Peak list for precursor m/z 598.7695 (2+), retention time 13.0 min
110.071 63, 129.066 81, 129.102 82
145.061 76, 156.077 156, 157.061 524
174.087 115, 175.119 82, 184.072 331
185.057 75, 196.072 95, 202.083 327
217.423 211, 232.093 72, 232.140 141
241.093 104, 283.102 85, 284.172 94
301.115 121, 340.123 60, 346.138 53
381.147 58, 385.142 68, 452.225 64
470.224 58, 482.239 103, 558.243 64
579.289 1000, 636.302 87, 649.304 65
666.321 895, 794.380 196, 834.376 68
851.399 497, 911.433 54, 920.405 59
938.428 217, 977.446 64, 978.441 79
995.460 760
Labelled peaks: 175.119 -> y1+ +R; 232.140 -> y2+ +G; 482.239 -> y4+ +SY; 579.289 -> y5+ +P; 666.321 -> y6+ +S; 794.380 -> y7+ +Q; 851.399 -> y8+ +G; 938.428 -> y9+ +S; 995.460 -> y10+ +G; 202.083 -> b2+ +(+57.02)-GS; 346.138 -> b4+ +GS; 649.304 -> y6-NH3+; 834.376 -> y8-NH3+; 977.446 -> y10-H2O+; 978.441 -> y10-NH3+; 184.072 -> b2-H2O+; 241.093 -> b3-H2O+; 385.142 -> b5-H2O+; 174.087 -> a2+; 145.061 -> SG internal; 232.093 -> SGS internal
Assignment: (+57.02)-GSGSGQSPSYGR
ID confidence: fair
Alternative assignments: none found
Precursor neutral mass: 1195.524 Da

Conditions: Material from Homo sapiens was analysed. Digestion protease: trypsin. MS2 spectra: HCD, acquired on Q Exactive.